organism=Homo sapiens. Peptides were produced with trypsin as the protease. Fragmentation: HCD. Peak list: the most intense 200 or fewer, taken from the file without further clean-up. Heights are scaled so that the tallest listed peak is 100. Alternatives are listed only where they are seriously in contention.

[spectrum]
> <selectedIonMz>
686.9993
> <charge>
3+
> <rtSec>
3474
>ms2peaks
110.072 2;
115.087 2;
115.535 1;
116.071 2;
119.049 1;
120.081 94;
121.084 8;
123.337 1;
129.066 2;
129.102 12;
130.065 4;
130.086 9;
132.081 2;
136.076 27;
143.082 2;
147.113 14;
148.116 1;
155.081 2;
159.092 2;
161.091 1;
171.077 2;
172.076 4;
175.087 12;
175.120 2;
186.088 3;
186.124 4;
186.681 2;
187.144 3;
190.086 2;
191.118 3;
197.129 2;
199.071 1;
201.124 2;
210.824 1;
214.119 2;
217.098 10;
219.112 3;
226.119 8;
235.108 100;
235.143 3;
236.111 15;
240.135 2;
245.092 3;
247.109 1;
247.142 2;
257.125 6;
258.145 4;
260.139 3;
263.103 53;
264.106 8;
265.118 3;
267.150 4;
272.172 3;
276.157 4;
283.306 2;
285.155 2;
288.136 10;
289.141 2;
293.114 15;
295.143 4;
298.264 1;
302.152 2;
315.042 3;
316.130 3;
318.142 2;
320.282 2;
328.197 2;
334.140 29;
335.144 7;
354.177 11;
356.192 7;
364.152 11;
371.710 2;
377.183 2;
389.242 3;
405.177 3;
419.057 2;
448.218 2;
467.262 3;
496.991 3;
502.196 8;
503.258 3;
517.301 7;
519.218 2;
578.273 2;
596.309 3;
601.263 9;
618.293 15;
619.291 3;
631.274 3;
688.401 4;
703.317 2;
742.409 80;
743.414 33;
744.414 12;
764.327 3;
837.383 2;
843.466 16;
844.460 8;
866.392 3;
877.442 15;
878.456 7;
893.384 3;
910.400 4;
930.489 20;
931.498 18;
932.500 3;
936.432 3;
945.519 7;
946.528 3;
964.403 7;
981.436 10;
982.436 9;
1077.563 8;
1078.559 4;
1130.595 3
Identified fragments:
ion	m/z
internal AA-CO	115.087
immonium F	120.081
immonium F 13C	121.084
y1-H2O	129.102
y1-NH3	130.086
immonium Y	136.076
internal AA	143.082
y1	147.113
y1 13C	148.116
internal AN	186.088
internal NV-CO	186.124
internal FA-CO	191.118
internal NV	214.119
internal FA	219.112
internal PQ	226.119
a2	235.108
a2 13C	236.111
b2-H2O	245.092
internal QQ	257.125
y2-H2O	258.145
b2	263.103
b2 13C	264.106
internal YE-CO	265.118
y2	276.157
internal ANV	285.155
internal YE	293.114
b3-H2O	316.130
b3	334.140
b3 13C	335.144
internal PQQ	354.177
internal AANV	356.192
internal YEA	364.152
y6++	371.710
a4	377.183
y3	389.242
b4	405.177
internal ANVY	448.218
internal PQQL	467.262
b5-NH3	502.196
y4	517.301
b5	519.218
internal PQQLE	596.309
b6-NH3	601.263
b6	618.293
b6 13C	619.291
y6	742.409
y6 13C	743.414
y6 13C2	744.414
b7-NH3	764.327
y7	843.466
b8-NH3	893.384
b8	910.400
y8	930.489
y8 13C	931.498
y8 13C2	932.500
b9-NH3	964.403
b9	981.436
b9 13C	982.436
y9	1077.563
y9 13C	1078.559
y10-H2O	1130.595
Leading candidate: DFAANVYEAFSTPQQLEK at M+1
How sure: probable
Mods: none; Chemical formula: C93H136N22O31; Calculated mass: 2056.9742 Da; Share of listed intensity explained: 81%; Bond coverage: 14 of 17; Protein: Peroxisomal biogenesis factor 3 (PEX3, P56589); Residues the ladder does not order: D1-F2, Y7-E8, P13-Q14